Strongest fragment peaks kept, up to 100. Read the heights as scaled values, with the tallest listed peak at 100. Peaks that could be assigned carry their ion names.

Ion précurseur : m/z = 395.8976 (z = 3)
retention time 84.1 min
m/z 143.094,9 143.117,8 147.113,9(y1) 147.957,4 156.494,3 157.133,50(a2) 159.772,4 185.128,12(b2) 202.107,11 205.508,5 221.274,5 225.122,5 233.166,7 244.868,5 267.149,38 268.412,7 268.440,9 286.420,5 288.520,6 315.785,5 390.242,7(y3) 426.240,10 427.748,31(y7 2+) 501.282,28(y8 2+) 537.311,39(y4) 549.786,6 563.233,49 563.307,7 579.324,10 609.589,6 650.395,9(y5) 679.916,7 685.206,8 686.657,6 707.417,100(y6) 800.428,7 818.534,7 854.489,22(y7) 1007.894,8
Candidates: {"ALFFGLFSRK": "99%"}
Mods: none
Formula: C59H88N14O12
Theoretical neutral mass: 1184.6706 Da
Precursor error: +0.3 ppm
Explained intensity: 53%

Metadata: The sample was sourced from Homo sapiens. The proteins underwent trypsin digestion. Acquired with HCD fragmentation.